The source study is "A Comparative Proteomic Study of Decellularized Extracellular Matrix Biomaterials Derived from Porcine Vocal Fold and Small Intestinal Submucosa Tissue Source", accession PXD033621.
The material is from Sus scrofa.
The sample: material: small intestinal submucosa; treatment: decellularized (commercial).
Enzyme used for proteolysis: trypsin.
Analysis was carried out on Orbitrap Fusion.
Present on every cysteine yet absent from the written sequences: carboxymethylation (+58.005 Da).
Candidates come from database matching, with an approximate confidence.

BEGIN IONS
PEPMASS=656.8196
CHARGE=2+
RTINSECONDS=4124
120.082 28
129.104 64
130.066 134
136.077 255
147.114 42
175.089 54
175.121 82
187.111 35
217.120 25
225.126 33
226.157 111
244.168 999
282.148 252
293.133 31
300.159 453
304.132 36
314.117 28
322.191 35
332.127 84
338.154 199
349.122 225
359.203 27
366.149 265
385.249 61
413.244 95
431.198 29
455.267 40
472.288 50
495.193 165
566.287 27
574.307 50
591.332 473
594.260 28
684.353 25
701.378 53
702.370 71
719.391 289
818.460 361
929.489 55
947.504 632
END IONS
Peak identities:
175.121,y1 +R
322.191,y2 +F
591.332,y5 +PAT
719.391,y6 +Q
818.460,y7 +V
947.504,y8 +E
366.149,b2 +YW[Oxidation]
495.193,b3 +E
594.260,b4 +V
574.307,y5-NH3
701.378,y6-H2O
702.370,y6-NH3
929.489,y8-H2O
566.287,y9-H2O++
338.154,a2
304.132,internal W[Oxidation]E-CO
314.117,internal W[Oxidation]E-H2O
332.127,internal W[Oxidation]E
431.198,internal W[Oxidation]EV
120.082,imm F
136.077,imm Y
Interpretation: YW[Oxidation]EVQPATFR (0.75)
Neutral mass: 1311.625 Da